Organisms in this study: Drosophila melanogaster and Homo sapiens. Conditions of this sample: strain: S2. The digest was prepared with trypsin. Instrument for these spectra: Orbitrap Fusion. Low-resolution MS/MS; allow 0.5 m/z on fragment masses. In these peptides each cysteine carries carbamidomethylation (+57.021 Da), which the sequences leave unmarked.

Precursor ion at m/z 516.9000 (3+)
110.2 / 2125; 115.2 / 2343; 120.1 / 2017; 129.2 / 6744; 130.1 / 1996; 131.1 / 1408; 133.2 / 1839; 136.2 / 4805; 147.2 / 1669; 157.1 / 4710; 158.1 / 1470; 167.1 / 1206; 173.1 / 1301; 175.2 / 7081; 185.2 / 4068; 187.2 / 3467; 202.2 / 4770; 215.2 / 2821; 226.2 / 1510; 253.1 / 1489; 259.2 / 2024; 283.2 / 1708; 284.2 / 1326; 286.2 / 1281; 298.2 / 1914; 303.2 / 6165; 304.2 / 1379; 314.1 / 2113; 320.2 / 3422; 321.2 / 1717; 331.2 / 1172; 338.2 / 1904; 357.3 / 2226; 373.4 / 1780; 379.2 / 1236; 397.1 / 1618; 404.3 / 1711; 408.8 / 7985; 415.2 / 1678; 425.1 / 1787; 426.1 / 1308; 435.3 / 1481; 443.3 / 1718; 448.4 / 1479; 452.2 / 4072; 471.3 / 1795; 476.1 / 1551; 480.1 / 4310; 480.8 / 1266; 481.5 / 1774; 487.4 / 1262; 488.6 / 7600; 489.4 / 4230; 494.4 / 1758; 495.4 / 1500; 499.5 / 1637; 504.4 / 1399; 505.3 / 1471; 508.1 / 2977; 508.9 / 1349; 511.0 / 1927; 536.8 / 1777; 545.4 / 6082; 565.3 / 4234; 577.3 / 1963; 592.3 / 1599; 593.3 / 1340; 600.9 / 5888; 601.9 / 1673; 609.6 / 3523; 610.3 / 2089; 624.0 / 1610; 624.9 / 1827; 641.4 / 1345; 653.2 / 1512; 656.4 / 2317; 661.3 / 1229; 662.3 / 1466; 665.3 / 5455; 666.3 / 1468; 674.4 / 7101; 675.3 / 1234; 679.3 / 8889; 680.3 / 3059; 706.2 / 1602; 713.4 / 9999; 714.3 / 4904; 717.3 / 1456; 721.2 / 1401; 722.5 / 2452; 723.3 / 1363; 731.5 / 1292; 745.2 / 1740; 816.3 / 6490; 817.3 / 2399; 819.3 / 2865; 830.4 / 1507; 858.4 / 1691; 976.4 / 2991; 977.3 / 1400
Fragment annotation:
ion	m/z
y(1)	175.2
y(2)	338.2
y(3)	452.2
y(4)	565.3
y(5)	679.3
y(6)	816.3
y(6)^2	408.8
y(7)	976.4
y(7)^2	488.6
y(8)^2	545.4
y(9)^2	609.6
y(10)^2	674.4
y(11)^2	731.5
b(2)	202.2
b(3)	331.2
y(1)-H2O	157.1
y(2)-H2O	320.2
y(5)-H2O	661.3
a(3)	303.2
p-H2O^3	511.0
immonium H	110.2
immonium Y	136.2
y(5) M+1	680.3
y(6) M+1	817.3
y(7) M+1	977.3
Peptide call: SNEELCHNLNYR
Confidence: 99%
Runners-up: none
Theoretical neutral mass: 1547.6787 Da; Mass error: -0.3 ppm; Share of listed intensity explained: 40%; Backbone bonds with an ion: 11 of 11; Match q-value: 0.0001; Order not shown by the fragments: none